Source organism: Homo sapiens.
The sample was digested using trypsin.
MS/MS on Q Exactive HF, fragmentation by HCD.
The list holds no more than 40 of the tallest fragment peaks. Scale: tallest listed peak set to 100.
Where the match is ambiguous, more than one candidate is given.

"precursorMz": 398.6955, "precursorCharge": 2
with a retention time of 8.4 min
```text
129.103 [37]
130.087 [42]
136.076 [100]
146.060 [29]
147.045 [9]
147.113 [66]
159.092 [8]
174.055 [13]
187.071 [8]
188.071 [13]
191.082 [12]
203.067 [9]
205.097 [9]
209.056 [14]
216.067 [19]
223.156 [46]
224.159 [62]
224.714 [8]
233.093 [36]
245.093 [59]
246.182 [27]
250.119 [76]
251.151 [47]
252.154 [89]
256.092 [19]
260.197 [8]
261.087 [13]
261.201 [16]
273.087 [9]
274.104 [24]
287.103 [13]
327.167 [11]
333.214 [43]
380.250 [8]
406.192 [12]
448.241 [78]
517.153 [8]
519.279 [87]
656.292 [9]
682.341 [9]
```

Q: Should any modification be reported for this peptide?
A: The answer is no.

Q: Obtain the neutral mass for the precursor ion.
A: The m/z less the proton mass (1.00728), all multiplied by 2, is 795.376 Da.

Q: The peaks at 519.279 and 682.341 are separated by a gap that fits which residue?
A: The distance between the peaks is 163.062, which fits the residue mass of tyrosine (Y), 163.063.

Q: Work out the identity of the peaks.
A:
ion	m/z
y1	147.113
y2	246.182
y3	333.214
y4	448.241
y5	519.279
y6	682.341
y1-18	129.103
y1-17	130.087
b2-17	261.087
a2	250.119
int(AD)	187.071
int(DS)	203.067
int(ADS-18)	256.092
int(ADS)	274.104
immonium Y	136.076

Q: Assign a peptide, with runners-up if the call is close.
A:
  NYADSVK - almost certain

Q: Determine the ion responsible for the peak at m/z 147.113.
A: At m/z 147.113: y1, corresponding to the last residue (K), charge 1+.